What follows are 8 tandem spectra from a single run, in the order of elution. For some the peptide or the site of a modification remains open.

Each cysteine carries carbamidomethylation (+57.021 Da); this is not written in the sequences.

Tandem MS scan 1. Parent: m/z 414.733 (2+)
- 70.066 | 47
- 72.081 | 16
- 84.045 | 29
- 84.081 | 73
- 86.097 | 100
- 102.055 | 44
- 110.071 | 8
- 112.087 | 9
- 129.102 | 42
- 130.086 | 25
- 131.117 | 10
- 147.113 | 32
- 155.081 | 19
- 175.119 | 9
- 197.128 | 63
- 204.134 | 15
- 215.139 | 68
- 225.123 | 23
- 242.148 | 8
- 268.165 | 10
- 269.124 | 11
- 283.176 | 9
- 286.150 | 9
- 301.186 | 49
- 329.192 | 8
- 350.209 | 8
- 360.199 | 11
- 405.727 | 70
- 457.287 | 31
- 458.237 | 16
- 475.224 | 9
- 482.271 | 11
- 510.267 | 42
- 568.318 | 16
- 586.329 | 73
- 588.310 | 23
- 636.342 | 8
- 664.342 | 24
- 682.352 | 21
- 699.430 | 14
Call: ELERPGK (99%)
Interpreted peaks:
70.066: P immonium
84.045: E-H2O immonium
84.081: K-NH3 immonium
86.097: L/I immonium
102.055: a1
112.087: R-NH3 immonium
129.102: y1-H2O
130.086: y1-NH3
147.113: y1
155.081: internal PG
204.134: y2
215.139: a2
225.123: b2-H2O
283.176: y3-H2O
286.150: internal ER
301.186: y3
350.209: y6++
405.727: p-H2O++
457.287: y4
510.267: b4-H2O
568.318: y5-H2O
586.329: y5
664.342: b6-H2O
682.352: b6

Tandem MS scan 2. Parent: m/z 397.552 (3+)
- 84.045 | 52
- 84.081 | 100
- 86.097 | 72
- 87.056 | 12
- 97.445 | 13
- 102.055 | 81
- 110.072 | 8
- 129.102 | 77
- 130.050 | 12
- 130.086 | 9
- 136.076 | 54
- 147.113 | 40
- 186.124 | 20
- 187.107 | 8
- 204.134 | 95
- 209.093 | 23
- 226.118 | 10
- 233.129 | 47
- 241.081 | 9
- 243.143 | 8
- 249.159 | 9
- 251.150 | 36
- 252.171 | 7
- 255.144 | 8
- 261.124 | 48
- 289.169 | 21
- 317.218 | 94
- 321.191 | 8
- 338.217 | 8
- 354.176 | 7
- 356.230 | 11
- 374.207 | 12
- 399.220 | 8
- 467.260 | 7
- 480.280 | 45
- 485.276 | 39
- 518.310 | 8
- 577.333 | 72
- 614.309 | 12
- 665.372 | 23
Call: NKLEEPYLGK (99%)
Interpreted peaks:
84.045: E-H2O immonium
84.081: K-NH3 immonium
86.097: L/I immonium
87.056: a1
102.055: E immonium
129.102: y1-H2O
130.086: y1-NH3
136.076: Y immonium
147.113: y1
186.124: y2-H2O
187.107: y2-NH3
204.134: y2
226.118: b2-NH3
233.129: internal PY-CO
243.143: b2
261.124: internal PY
289.169: y5++
317.218: y3
338.217: b3-H2O
356.230: b3
374.207: internal PYL
467.260: b4-H2O
480.280: y4
485.276: b4
577.333: y5
614.309: b5

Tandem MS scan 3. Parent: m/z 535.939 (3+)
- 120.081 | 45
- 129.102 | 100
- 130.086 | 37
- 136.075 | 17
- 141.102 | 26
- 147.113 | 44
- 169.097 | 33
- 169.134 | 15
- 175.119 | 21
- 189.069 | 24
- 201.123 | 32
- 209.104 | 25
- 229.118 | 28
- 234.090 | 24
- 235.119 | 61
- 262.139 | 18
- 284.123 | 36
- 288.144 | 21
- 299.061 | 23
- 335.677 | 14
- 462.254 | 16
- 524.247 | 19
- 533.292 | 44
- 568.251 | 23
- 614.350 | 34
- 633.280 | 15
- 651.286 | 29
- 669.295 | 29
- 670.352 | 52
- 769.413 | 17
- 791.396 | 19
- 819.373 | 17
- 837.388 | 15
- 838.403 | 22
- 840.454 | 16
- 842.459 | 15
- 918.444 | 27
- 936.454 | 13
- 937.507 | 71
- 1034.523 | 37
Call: HPADFTPAVHASLDK (99%)
Interpreted peaks:
120.081: F immonium
129.102: y1-H2O
130.086: y1-NH3
141.102: internal PA-CO
147.113: y1
169.097: internal PA
201.123: internal SL
209.104: internal HA
229.118: internal LD
235.119: b2
262.139: y2
284.123: internal PAD
288.144: b3-H2O
335.677: y6++
462.254: y4
533.292: y5
568.251: b5
651.286: b6-H2O
669.295: b6
670.352: y6
769.413: y7
819.373: b8-H2O
837.388: b8
840.454: y8
918.444: b9-H2O
936.454: b9
937.507: y9

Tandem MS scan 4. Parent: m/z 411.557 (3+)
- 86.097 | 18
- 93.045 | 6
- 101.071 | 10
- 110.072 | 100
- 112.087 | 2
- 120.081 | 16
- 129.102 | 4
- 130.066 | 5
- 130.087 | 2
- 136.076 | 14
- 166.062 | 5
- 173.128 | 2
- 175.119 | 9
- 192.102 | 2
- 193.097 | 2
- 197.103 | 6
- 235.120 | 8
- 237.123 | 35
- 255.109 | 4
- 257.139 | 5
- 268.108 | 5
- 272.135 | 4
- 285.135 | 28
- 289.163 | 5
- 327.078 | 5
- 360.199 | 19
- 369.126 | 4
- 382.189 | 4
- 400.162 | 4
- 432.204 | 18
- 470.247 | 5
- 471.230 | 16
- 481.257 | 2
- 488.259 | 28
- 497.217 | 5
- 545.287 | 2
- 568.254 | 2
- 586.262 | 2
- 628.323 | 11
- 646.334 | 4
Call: FHFLTVQANR (99%)
Interpreted peaks:
86.097: L/I immonium
101.071: Q immonium
110.072: H immonium
112.087: R-NH3 immonium
120.081: F immonium
175.119: y1
257.139: a2
272.135: y2-NH3
285.135: b2
289.163: y2
360.199: y3
432.204: b3
470.247: y4-H2O
471.230: y4-NH3
488.259: y4
545.287: b4
628.323: b5-H2O
646.334: b5

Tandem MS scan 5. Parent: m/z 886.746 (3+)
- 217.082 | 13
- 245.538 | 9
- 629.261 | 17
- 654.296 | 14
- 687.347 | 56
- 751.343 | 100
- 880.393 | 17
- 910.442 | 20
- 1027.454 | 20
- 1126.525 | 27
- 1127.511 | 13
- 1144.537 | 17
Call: AYHEQLSVSEITNSAFEPASM[+15.9949]MAK selected as M+1 (45%) / AYHEQLSVSEITNSAFEPASMM[+15.9949]AK selected as M+1 (45%)
The site of the modification is ambiguous.
Interpreted peaks (first sequence):
217.082: internal SE
629.261: b5
654.296: y6
687.347: y7-CH4SO
751.343: y7
880.393: y8
910.442: b8-H2O
1027.454: y9
1126.525: b10-H2O
1127.511: b10-NH3
1144.537: b10

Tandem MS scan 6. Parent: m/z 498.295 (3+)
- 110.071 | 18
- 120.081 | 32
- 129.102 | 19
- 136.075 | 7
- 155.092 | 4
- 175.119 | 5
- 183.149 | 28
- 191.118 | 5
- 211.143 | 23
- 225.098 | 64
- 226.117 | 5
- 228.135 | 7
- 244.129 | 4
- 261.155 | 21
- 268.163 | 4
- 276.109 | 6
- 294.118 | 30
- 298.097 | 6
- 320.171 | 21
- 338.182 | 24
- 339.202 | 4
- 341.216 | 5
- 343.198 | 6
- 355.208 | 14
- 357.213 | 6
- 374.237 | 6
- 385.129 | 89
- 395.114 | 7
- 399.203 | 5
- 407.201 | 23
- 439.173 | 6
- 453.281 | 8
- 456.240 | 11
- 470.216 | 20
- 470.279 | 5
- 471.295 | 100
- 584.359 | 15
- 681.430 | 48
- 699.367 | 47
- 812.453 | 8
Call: N[+0.9840]KINIDIPLPLGGK (95%)
Interpreted peaks:
129.102: y1-H2O
226.117: b2-H2O
228.135: internal LGG
244.129: b2
261.155: y3
268.163: internal PLG
339.202: b3-H2O
341.216: y7++
357.213: b3
374.237: y4
471.295: y5
681.430: y7
699.367: b6
812.453: b7

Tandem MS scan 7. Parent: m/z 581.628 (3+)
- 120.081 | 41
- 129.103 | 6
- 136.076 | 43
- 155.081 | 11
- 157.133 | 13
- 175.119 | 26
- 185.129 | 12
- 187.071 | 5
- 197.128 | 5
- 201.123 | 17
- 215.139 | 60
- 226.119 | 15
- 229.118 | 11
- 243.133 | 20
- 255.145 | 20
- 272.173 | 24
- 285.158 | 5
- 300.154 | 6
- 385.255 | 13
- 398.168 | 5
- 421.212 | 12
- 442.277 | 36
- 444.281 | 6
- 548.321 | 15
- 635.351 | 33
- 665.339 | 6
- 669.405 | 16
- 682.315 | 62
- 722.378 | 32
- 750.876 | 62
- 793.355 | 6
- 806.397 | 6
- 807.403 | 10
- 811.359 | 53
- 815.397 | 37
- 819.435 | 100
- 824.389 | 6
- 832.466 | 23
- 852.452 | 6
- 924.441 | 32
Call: IEGNLIFDPSSYLPR with a sodium ion in place of a proton (+21.982 Da) (unlocalised) (90%)
Interpreted peaks:
120.081: F immonium
136.076: Y immonium
175.119: y1
187.071: internal EG
215.139: a2
243.133: b2
255.145: y2-NH3
272.173: y2
285.158: internal GNL
300.154: b3
385.255: y3
398.168: internal IFD[+21.9819]
548.321: y4
635.351: y5
665.339: y11++
722.378: y6
750.876: y13++
806.397: y14-H2O++
815.397: y14++
819.435: y7
924.441: b8

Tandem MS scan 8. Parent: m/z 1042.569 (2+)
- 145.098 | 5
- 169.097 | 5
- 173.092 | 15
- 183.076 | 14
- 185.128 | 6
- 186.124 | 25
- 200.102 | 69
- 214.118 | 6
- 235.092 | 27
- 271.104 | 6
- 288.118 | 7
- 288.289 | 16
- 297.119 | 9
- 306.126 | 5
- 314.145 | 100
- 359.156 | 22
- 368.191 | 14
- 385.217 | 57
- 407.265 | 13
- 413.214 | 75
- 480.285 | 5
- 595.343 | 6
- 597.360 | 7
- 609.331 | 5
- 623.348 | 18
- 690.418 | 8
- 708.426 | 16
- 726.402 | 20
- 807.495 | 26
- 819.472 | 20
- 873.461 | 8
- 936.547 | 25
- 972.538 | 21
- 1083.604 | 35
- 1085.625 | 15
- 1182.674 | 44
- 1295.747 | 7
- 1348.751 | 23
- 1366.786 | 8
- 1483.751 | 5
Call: AQNVPLPVSTLVEFVIAATD (90%)
Interpreted peaks:
145.098: internal AT-CO
173.092: internal AT
183.076: b2-NH3
185.128: internal IA
186.124: internal NV-CO
200.102: b2
214.118: internal NV
235.092: y2
288.118: y3-H2O
297.119: b3-NH3
306.126: y3
314.145: b3
359.156: y4-H2O
385.217: a4
407.265: internal VPLP
413.214: b4
595.343: internal PLPVST
597.360: internal PVSTLV
623.348: b6
819.472: b8
1348.751: b13

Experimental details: Proteins were proteolysed with trypsin. Analysis was carried out on Q Exactive Plus.